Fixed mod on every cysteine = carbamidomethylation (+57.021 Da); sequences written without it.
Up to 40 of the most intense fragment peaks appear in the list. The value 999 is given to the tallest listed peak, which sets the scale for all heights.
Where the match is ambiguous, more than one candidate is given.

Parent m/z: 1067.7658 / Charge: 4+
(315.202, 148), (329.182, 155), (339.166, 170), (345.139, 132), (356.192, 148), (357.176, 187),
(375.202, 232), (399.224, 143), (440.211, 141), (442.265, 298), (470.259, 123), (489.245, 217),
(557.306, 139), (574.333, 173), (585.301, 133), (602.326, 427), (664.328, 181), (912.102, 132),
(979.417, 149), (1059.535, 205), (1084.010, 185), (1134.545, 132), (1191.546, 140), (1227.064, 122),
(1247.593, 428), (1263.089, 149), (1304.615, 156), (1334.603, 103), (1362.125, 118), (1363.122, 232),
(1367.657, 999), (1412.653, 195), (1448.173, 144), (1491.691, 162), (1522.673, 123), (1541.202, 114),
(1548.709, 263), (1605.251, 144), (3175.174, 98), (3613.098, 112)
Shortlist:
* FVQNIINTEINSATDNPMVFAERGETISGGNFHGEYPAK 90%
Modifications: none; Calculated monoisotopic mass: 4267.0280 Da; Precursor error: +1.4 ppm; Share of listed intensity explained: 59%; Bond coverage: 14 of 38; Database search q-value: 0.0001; Protein match: Histidine ammonia-lyase (HAL, A0A671U271); Organism: Sparus aurata; Observed mass: 4267.034 Da; Residues whose order the peaks leave open: F1-Q3, I6-E9, P17-V19, F20-H33, G34-Y36, P37-K39
Assigned peaks: 1247.593 is y23^2+ | 602.326 is b5 | 442.265 is int IINT | 1548.709 is y29^2+ | 375.202 is b3 | 489.245 is b4 | 1059.535 is b9 | 1412.653 is y26^2+ | 357.176 is int EIN | 1084.010 is y20^2+ | 664.328 is y6 | 574.333 is a5 | 339.166 is int EIN-18 | 1491.691 is y28^2+ | 1304.615 is y24^2+ | 329.182 is int INT | 315.202 is y3 | 356.192 is int QNI | 1605.251 is y30^2+ | 1448.173 is y27^2+ | 585.301 is b5-17 | 345.139 is int NTE | 1362.125 is y25^2+

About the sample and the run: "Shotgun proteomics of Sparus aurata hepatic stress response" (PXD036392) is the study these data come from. Sample species: Sparus aurata. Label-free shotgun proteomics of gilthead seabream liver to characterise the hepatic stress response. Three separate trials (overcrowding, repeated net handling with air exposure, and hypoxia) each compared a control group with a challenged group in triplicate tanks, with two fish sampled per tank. Sample details: material: liver; trial: overcrowding; time: 54 days. The proteins had been digested by trypsin. Tandem mass spectra were obtained on Q Exactive.